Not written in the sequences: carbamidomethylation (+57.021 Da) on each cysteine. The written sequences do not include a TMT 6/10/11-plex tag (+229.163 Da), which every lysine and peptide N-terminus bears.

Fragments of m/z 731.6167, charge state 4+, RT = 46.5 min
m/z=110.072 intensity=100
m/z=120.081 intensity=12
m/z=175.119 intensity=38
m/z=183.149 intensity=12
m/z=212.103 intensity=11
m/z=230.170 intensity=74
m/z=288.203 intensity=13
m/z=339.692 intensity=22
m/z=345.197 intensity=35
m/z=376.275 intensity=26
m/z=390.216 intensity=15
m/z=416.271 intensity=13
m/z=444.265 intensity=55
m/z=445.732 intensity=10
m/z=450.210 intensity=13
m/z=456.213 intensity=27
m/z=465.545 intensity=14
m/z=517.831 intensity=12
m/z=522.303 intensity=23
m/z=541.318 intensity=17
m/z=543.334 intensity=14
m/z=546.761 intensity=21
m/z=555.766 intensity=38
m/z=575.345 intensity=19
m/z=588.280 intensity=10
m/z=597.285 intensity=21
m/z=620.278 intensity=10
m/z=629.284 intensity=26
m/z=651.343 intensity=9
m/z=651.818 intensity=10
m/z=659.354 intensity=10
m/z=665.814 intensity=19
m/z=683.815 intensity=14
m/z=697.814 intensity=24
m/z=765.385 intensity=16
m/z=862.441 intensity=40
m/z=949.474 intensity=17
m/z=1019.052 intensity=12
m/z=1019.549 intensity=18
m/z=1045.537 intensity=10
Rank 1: DVPHTESDM[Oxidation]HLLSGPLSPNESFLR
Chance of being right: 99%
Modifications: oxidation on M9; Elemental formula: C124[13C]4H200N33[15N]O42S; Bond coverage: 15 of 23; Order not shown by the fragments: E6-D8, L11-L16, S21-F22
Peak identities: 110.072: Imm-H | 120.081: Imm-F | 175.119: y1 | 212.103: PN internal | 230.170: intact tag | 288.203: y2 | 339.692: b4++ | 345.197: b1 | 390.216: b5++ | 416.271: a2 | 444.265: b2 | 445.732: b6-H2O++ | 465.545: b10+++ | 522.303: y4 | 541.318: b3 | 546.761: b8-H2O++ | 555.766: b8++ | 620.278: b9-H2O++ | 629.284: b9++ | 651.343: y5 | 697.814: b10++ | 765.385: y6 | 862.441: y7 | 949.474: y8 | 1045.537: y9-NH3

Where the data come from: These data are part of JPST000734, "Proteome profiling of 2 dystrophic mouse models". The sample originates from Mus musculus. Sample conditions: strain: C57BL/6 background; material: tibialis anterior muscle; health: mixed: healthy and Duchenne muscular dystrophy models; multiplexed genotypes: wild type, mdx, mdx52 (3 mice each); fraction: IEF fraction 57. Digestion of the proteins employed trypsin. The instrument in this experiment was Q Exactive; ions were fragmented by HCD.